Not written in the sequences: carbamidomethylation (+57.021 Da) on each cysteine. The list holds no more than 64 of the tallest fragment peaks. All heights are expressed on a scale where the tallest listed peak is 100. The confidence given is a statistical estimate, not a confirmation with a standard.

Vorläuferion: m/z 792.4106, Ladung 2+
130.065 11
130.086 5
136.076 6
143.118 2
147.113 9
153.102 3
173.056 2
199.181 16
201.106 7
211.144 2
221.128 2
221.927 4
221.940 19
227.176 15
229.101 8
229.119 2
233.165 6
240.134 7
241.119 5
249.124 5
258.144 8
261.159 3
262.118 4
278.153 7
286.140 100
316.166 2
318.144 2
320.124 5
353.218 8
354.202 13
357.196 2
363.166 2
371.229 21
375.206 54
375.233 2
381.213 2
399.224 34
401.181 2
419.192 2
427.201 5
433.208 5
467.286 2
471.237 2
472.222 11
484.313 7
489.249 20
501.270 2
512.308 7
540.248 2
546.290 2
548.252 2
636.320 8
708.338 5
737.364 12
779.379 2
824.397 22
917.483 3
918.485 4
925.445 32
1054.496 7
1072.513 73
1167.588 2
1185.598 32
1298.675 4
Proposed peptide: GDLLIFTSTFNPMK (confidence 99%)
Precursor error: +0.1 ppm | Cleavages seen: 12 of 13 | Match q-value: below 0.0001 | Source protein: Glutathione reductase (KK1_027338, A0A151S7T2) | Observed mass: 1582.807 Da | Residues the ladder does not order: G1-D2
Assigned peaks: y1-NH3 at 130.086; y1 at 147.113; b2 at 173.056; int LL-CO at 199.181; int PM-CO at 201.106; int FT-CO at 221.128; int LL at 227.176; int PM at 229.101; int DL at 229.119; int IF-CO at 233.165; int FT at 249.124; a3 at 258.144; int IF at 261.159; int FN at 262.118; y2 at 278.153; b3 at 286.140; y3-H2O at 357.196; int TFN at 363.166; a4 at 371.229; y3 at 375.206; b4-H2O at 381.213; b4 at 399.224; y4-H2O at 471.237; y4-NH3 at 472.222; a5 at 484.313; y4 at 489.249; b5 at 512.308; y5 at 636.320; y6 at 737.364; y7 at 824.397; y8 at 925.445; y9-H2O at 1054.496; y9 at 1072.513; y10-H2O at 1167.588; y10 at 1185.598; y11 at 1298.675

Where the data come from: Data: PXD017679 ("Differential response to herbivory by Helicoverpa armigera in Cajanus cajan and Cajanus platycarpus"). The analysed material came from Cajanus cajan. Experimental condition: material: leaf. Digestion: trypsin. Mass spectrometer used: Q Exactive HF.